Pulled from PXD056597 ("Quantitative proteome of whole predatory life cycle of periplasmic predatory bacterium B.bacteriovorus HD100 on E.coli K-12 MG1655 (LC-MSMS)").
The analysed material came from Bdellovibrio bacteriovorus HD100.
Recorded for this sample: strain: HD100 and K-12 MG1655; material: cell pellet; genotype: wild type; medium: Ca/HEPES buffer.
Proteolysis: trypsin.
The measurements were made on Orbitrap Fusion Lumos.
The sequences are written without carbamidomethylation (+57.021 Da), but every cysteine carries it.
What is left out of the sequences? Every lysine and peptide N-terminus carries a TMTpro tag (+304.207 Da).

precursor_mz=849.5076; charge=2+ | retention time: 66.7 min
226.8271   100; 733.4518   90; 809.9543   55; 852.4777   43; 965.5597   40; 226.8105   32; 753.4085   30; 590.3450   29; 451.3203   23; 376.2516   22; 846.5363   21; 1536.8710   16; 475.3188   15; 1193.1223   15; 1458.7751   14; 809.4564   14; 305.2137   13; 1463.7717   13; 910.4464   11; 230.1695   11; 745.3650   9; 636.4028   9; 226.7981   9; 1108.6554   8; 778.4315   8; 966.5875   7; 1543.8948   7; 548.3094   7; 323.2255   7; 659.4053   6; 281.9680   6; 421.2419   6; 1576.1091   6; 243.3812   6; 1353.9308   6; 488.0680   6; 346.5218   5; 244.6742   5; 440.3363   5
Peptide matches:
#1 AVDYVLPGQK: 99%
Modifications: only the fixed ones; Precursor error: -0.1 ppm; Share of listed intensity explained: 47%; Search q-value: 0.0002; From protein: Uncharacterized protein (Bd2910, Q6MJ73); Protein's organism: Bdellovibrio bacteriovorus
Peak assignments:
226.8271   100 [n/a]; 733.4518   90 [y4]; 809.9543   55 [n/a]; 852.4777   43 [b5]; 965.5597   40 [b6]; 226.8105   32 [n/a]; 753.4085   30 [b4]; 590.3450   29 [b3]; 451.3203   23 [y1]; 376.2516   22 [b1]; 846.5363   21 [y5]; 1536.8710   16 [n/a]; 475.3188   15 [b2]; 1193.1223   15 [n/a]; 1458.7751   14 [n/a]; 809.4564   14 [n/a]; 305.2137   13 [cleaved tag]; 1463.7717   13 [n/a]; 910.4464   11 [n/a]; 230.1695   11 [n/a]; 745.3650   9 [n/a]; 636.4028   9 [y3]; 226.7981   9 [n/a]; 1108.6554   8 [y7]; 778.4315   8 [n/a]; 966.5875   7 [n/a]; 1543.8948   7 [n/a]; 548.3094   7 [n/a]; 323.2255   7 [n/a]; 659.4053   6 [n/a]; 281.9680   6 [n/a]; 421.2419   6 [n/a]; 1576.1091   6 [n/a]; 243.3812   6 [n/a]; 1353.9308   6 [n/a]; 488.0680   6 [n/a]; 346.5218   5 [n/a]; 244.6742   5 [n/a]; 440.3363   5 [n/a]